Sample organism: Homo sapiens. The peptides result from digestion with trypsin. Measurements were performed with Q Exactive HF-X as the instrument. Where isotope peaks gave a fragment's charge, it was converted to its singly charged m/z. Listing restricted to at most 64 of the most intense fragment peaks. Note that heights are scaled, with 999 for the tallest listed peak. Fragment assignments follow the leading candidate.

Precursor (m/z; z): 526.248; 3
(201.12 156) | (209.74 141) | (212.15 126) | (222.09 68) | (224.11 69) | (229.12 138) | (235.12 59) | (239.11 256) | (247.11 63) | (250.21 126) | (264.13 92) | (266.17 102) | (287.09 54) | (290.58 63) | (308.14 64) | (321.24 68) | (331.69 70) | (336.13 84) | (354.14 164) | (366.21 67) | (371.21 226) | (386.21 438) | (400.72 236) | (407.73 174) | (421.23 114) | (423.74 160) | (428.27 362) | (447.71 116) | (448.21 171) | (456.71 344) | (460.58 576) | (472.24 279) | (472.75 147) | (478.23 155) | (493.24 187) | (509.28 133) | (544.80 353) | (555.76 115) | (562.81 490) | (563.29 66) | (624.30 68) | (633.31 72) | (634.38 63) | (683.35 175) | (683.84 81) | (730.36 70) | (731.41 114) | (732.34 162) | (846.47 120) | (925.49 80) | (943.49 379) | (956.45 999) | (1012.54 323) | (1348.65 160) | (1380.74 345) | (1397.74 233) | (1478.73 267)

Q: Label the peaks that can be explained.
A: 250.21 (y2+ +VK[Label:2H(4)]), 331.69 (y6++), 846.47 (y8+ +PS), 423.74 (y8++), 555.76 (y10++ +PS[Phospho]), 624.30 (y11++ +H), 732.34 (y13++ +DT), 229.12 (b2+ +ID), 731.41 (y7-H2O+), 366.21 (y7-H2O++), 1012.54 (y10-H3PO4+), 683.35 (y13-H3PO4++), 633.31 (b6-H3PO4+), 730.36 (b7-H3PO4+), 201.12 (a2+)

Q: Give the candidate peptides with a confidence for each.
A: IDTHPS[Phospho]PSHSSTVK[Label:2H(4)]
Reliability: 98%

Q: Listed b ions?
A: b2.

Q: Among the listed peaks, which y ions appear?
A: y2, y6, y8, y10, y11 and y13.

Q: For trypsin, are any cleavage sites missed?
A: Missed sites: 0.